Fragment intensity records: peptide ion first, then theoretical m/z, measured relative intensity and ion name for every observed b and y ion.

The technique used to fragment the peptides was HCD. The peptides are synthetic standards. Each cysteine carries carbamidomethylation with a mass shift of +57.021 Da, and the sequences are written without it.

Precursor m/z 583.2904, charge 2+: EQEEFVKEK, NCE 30
147.113 : 547 y1
258.108 : 300 b2
276.155 : 334 y2
390.219 : 143 y6^2+
404.250 : 675 y3
503.319 : 534 y4
650.387 : 583 y5
779.430 : 602 y6
908.472 : 999 y7
1019.468 : 166 b8

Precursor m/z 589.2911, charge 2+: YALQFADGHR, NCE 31
175.119 : 130 y1
235.108 : 692 b2
278.135 : 5 y5^2+
312.178 : 26 y2
348.192 : 122 b3
351.670 : 21 y6^2+
369.199 : 432 y3
415.699 : 66 y7^2+
472.241 : 175 y8^2+
476.250 : 46 b4
484.226 : 150 y4
507.759 : 78 y9^2+
555.263 : 420 y5
623.319 : 14 b5
702.332 : 999 y6
809.383 : 5 b7
830.390 : 522 y7
943.474 : 321 y8
1014.512 : 88 y9

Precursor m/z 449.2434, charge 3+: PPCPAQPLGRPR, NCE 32
175.119 : 104 y1
195.113 : 30 b2
272.172 : 36 y2
348.219 : 65 y6^2+
355.143 : 43 b3
412.248 : 35 y7^2+
447.767 : 50 y8^2+
485.294 : 23 y4
496.293 : 999 y9^2+
523.233 : 32 b5
576.309 : 411 y10^2+
624.835 : 780 y11^2+
651.292 : 53 b6
695.431 : 104 y6
991.580 : 41 y9

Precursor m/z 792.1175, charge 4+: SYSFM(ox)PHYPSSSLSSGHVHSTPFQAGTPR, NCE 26
251.103 : 244 b2
272.172 : 25 y2
338.135 : 52 b3
430.241 : 118 y4
437.233 : 193 y8^2+
487.756 : 16 y9^2+
501.278 : 126 y5
515.210 : 25 b8^2+
599.802 : 26 y11^2+
622.647 : 14 y18^3+
629.337 : 119 y6
713.019 : 77 y21^3+
746.376 : 46 y14^2+
789.892 : 83 y15^2+
833.408 : 230 y16^2+
845.411 : 277 y24^3+
873.458 : 151 y8
889.064 : 60 b24^3+
889.950 : 54 y17^2+
894.422 : 113 y25^3+
912.743 : 39 b25^3+
933.466 : 60 y18^2+
943.445 : 127 y26^3+
972.456 : 999 y27^3+
976.982 : 63 y19^2+
1020.498 : 58 y20^2+
1029.413 : 40 b8
1061.537 : 20 y10
1069.025 : 250 y21^2+
1147.003 : 64 b21^2+
1150.556 : 104 y22^2+
1198.596 : 47 y11
1267.612 : 26 y24^2+
1269.063 : 21 b23^2+

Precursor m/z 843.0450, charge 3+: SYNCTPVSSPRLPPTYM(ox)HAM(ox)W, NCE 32
205.097 : 22 y1
251.103 : 498 b2
352.133 : 145 y2
365.146 : 231 b3
423.170 : 84 y3
525.176 : 92 b4
560.229 : 169 y4
583.244 : 22 y9^2+
707.264 : 81 y5
766.363 : 163 y12^2+
809.879 : 90 y13^2+
853.395 : 207 y14^2+
902.929 : 95 y15^2+
910.935 : 83 b16^2+
951.456 : 999 y16^2+
1001.979 : 242 y17^2+
1068.428 : 37 y8
1081.995 : 100 y18^2+
1139.016 : 113 y19^2+
1165.480 : 93 y9

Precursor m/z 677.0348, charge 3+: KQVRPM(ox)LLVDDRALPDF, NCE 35
166.086 : 765 y1
256.669 : 18 b4^2+
257.161 : 60 b2
281.113 : 221 y2
305.195 : 14 b5^2+
356.229 : 44 b3
378.166 : 999 y3
378.713 : 194 b6^2+
435.255 : 303 b7^2+
491.250 : 56 y4
491.797 : 235 b8^2+
512.330 : 104 b4
541.331 : 57 b9^2+
598.845 : 42 b10^2+
656.358 : 83 b11^2+
718.388 : 216 y6
734.409 : 134 b12^2+
756.419 : 173 b6
769.927 : 153 b13^2+
826.469 : 410 b14^2+
833.415 : 492 y7
837.438 : 149 y14^2+
869.503 : 176 b7
886.972 : 356 y15^2+
932.509 : 184 b16^2+
948.442 : 397 y8
951.001 : 531 y16^2+
982.587 : 47 b8
1047.510 : 363 y9
1160.595 : 100 y10
1196.682 : 36 b10
1273.679 : 23 y11